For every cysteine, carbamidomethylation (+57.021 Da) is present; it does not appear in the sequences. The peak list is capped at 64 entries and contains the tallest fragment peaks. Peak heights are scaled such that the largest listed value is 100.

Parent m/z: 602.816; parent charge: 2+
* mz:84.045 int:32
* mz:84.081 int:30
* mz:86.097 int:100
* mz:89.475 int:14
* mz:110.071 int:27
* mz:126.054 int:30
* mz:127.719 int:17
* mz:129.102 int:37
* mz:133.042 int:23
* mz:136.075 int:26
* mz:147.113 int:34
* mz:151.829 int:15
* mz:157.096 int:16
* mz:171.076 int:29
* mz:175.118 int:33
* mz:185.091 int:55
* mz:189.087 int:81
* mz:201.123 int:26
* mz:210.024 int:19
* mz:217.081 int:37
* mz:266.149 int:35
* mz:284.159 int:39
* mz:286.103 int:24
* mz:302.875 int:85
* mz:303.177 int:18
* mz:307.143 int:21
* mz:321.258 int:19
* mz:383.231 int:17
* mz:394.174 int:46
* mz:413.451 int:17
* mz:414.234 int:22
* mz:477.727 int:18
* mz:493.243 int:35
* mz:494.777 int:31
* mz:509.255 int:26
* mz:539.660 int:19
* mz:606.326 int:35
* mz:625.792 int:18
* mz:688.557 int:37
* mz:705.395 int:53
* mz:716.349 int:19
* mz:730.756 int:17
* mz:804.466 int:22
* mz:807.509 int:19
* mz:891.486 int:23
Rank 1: SEPSVVIVSCK
Estimated probability: 99%
PTMs: only the fixed ones
Elemental formula: C51H89N13O18S
Theoretical neutral mass: 1203.6169 Da
Share of listed intensity explained: 51%
Cleavages seen: 9 of 10
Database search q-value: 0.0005
Taxon: Mus musculus
Observed mass: 1203.617 Da
What each peak is:
imm. E-H2O 84.05
imm. K-NH3 84.08
imm. L/I 86.10
y1-H2O+ 129.10
imm. C(cam) 133.04
y1+ 147.11
a2+ 189.09
b2+ 217.08
int PSV-H2O 266.15
int PSV 284.16
y2+ 307.14
y3+ 394.17
y4+ 493.24
y9++ 494.78
y5+ 606.33
y6+ 705.40
y7+ 804.47
y8+ 891.49

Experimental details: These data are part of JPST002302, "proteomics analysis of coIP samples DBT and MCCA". The sample was obtained from Mus musculus. Sample details: treatment: anti-MCCA antibody pull-down. The enzyme used for digestion was trypsin. The spectra come from Q Exactive, and fragmentation was by HCD.